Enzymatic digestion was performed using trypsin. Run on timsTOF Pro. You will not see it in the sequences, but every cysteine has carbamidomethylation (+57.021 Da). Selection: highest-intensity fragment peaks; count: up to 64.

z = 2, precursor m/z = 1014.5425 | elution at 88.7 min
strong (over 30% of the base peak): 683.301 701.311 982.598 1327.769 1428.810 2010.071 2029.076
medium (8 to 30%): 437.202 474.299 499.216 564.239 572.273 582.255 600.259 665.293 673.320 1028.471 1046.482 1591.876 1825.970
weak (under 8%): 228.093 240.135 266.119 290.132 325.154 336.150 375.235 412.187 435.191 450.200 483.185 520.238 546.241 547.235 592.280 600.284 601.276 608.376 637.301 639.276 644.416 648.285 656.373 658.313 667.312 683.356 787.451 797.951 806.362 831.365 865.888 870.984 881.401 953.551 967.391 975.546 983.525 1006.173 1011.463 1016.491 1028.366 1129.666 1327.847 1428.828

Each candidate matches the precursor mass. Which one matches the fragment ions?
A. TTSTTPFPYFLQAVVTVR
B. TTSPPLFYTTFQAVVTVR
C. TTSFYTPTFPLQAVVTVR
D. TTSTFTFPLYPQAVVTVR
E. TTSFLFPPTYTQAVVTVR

C (TTSFYTPTFPLQAVVTVR).

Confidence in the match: 99%
Identified fragments: 290.132 (b3) | 375.235 (y3) | 412.187 (FYT internal) | 437.202 (b4) | 474.299 (y4) | 499.216 (TSFY internal) | 572.273 (a5) | 582.255 (b5-H2O) | 600.259 (b5) | 608.376 (PLQAVV internal) | 644.416 (y6) | 673.320 (a6) | 683.301 (b6-H2O) | 701.311 (b6) | 787.451 (y14-H2O²⁺) | 881.401 (b8-H2O) | 982.598 (y9) | 1028.471 (b9-H2O) | 1046.482 (b9) | 1129.666 (y10) | 1327.769 (y12) | 1428.828 (y13) | 1591.876 (y14) | 1825.970 (y16)